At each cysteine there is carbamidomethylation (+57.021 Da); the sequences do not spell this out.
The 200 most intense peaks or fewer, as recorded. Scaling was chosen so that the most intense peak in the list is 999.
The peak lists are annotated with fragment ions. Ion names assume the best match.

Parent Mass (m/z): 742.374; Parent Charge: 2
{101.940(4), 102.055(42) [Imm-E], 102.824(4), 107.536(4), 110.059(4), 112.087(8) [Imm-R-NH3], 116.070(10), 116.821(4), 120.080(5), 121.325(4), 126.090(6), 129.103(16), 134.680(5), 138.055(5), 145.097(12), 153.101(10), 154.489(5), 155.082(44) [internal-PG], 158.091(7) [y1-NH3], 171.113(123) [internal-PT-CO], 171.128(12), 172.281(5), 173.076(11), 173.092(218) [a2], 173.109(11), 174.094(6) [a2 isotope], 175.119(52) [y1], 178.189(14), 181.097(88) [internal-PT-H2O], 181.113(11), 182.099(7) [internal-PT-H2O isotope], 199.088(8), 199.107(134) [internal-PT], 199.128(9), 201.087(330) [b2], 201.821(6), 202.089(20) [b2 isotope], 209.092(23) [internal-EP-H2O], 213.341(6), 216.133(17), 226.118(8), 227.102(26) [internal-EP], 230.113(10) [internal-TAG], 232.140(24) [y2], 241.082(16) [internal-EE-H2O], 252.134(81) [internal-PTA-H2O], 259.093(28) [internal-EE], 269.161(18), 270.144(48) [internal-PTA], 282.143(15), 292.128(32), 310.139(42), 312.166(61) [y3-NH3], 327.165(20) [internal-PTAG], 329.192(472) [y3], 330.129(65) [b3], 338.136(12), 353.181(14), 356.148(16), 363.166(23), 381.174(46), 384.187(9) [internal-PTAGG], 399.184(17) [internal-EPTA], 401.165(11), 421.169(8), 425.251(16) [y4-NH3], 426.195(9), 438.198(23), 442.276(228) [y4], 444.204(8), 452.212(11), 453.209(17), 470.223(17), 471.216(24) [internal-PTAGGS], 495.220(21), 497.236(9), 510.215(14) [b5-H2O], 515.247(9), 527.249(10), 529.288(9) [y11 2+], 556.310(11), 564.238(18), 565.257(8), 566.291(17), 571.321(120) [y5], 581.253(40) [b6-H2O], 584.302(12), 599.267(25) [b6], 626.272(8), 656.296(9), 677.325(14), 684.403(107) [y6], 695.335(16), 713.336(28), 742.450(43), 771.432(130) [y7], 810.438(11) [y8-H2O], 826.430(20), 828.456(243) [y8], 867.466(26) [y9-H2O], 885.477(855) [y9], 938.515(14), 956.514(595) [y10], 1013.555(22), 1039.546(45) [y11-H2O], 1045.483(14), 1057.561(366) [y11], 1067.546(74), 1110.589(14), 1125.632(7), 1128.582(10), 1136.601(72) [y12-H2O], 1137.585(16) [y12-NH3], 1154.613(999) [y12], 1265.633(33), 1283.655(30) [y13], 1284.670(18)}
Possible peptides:
#1 AEEPTAGGSLELPGR - very high
Mods: none; Chemical formula: C62H102N18O24; Monoisotopic mass: 1482.7314 Da; Intensity explained: 86%; Cleavages seen: 13 of 14; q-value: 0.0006; Measured neutral mass: 1482.733 Da

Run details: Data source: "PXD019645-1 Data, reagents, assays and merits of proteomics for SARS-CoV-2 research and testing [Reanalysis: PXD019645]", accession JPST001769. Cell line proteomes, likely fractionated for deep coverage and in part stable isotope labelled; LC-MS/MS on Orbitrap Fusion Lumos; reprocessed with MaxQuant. For digestion, trypsin was used. What were the spectra measured on? Orbitrap Fusion Lumos.